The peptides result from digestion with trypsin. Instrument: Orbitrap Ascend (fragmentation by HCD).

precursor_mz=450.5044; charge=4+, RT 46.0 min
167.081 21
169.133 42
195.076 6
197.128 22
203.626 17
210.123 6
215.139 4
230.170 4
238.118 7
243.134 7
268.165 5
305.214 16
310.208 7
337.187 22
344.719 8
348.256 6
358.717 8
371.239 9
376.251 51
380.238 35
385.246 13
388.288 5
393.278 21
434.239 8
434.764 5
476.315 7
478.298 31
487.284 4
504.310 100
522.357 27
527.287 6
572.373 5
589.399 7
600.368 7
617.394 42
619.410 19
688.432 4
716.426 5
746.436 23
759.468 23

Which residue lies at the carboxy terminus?
K = lysine.

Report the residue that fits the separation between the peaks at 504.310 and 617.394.
Here the gap is 113.084, a match for leucine or isoleucine (L/I) with its residue mass of 113.084.

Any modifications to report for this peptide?
Yes, modified as follows: a TMTpro tag on the N-terminus, phosphorylation on S8 and a TMTpro tag on K11.

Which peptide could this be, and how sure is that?
(tmtpro)-AQLEPVAS(ph)PAK(tmtpro)
Reliability: 0.99

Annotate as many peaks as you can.
int. PV-CO at 169.133, int. PV at 197.128, int. LE-CO at 215.139, int. LE at 243.134, int. PVA at 268.165, whole tag at 305.214, y3(2+) at 310.208, y4-H3PO4(2+) at 344.719, a1 at 348.256, b1 at 376.251, y5-H3PO4(2+) at 380.238, a2 at 476.315, y7-H3PO4(2+) at 478.298, b2-NH3 at 487.284, b2 at 504.310, y2 at 522.357, y7(2+) at 527.287, a3 at 589.399, b3-NH3 at 600.368, b3 at 617.394, y3 at 619.410, y4-H3PO4 at 688.432, b4 at 746.436, y5-H3PO4 at 759.468